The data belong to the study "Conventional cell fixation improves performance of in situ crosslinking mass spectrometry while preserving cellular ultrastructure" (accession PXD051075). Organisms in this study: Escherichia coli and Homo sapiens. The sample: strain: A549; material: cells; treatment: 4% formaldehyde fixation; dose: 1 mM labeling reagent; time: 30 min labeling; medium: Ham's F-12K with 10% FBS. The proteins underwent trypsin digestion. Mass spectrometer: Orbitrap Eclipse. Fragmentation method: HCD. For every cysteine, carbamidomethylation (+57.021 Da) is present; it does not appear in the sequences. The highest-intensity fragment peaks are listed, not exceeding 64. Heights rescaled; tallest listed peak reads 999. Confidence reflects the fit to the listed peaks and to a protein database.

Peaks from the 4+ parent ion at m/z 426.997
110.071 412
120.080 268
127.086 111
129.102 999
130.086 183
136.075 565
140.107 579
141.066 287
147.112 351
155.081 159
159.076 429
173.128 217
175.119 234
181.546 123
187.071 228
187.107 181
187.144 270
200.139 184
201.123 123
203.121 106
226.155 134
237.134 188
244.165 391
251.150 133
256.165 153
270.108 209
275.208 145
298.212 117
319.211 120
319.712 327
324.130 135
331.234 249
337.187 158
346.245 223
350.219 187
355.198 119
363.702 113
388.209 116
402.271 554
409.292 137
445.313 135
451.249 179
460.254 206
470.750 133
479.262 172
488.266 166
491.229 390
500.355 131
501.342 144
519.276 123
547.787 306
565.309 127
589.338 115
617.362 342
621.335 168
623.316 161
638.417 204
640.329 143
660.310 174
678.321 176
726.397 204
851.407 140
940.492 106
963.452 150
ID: IK[+56.0262]GEHPGLSIGDVAKK 80%
Assigned peaks:
| m/z | ion |
|---|---|
| 110.071 | imm. H |
| 129.102 | y1-H2O+ |
| 130.086 | y1-NH3+ |
| 147.112 | y1+ |
| 275.208 | y2+ |
| 298.212 | b2+ |
| 346.245 | y3+ |
| 388.209 | b7++ |
| 445.313 | y4+ |
| 479.262 | b9-H2O++ |
| 488.266 | b9++ |
| 617.362 | y6+ |
| 621.335 | b5+ |